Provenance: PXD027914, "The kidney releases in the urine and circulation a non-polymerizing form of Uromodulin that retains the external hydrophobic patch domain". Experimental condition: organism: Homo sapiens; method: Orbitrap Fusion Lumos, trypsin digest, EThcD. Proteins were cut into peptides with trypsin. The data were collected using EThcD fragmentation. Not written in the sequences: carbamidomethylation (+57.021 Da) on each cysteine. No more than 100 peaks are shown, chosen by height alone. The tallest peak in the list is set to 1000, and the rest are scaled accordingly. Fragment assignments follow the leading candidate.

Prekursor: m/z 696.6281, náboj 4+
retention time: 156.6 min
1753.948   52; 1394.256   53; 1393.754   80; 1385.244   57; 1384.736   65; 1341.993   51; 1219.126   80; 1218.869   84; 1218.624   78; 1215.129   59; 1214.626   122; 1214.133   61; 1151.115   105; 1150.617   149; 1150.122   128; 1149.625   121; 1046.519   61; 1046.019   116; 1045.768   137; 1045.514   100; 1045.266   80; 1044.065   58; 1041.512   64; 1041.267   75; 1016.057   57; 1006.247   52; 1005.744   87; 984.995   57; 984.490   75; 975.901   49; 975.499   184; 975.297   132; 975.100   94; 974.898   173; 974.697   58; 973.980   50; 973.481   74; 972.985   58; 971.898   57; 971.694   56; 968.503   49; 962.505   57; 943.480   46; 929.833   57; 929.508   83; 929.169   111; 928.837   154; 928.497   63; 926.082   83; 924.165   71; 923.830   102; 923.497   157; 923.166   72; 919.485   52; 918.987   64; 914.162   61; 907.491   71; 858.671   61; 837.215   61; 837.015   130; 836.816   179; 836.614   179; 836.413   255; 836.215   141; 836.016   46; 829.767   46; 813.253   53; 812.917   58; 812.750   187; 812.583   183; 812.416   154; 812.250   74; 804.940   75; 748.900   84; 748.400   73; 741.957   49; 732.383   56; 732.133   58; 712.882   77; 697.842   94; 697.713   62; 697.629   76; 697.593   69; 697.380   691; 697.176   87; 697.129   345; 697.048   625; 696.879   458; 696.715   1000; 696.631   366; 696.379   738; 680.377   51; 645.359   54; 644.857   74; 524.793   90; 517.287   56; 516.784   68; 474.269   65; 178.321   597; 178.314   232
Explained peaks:
* 474.269 = y8++
* 516.784 = z9++
* 517.287 = z9++ isotope
* 524.793 = y9++
* 696.631 = p++++
* 696.879 = p++++ isotope
* 697.129 = p++++ 2nd isotope
* 697.380 = p++++ 3rd isotope
* 712.882 = y12++
* 748.400 = y13++
* 748.900 = y13++ isotope
* 804.940 = y14++
* 928.497 = p+++
* 928.837 = p+++ isotope
* 929.169 = p+++ 2nd isotope
* 929.508 = p+++ 3rd isotope
* 1149.625 = c21++
* 1150.122 = c21++ isotope
* 1150.617 = c21++ 2nd isotope
* 1151.115 = c21++ 3rd isotope
* 1214.133 = z22++
* 1214.626 = z22++ isotope
* 1215.129 = z22++ 2nd isotope
Possible peptides:
1) VLQQAGFNLGFLAYNVTHPPLDQLK [good, 90%]
Modified residues: none; Explained intensity: 28%; Cleavages seen: 7 of 24; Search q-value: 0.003; Order taken from the database: V1-Q3, Q4-F11, Y14-V16, H18-L21, D22-K25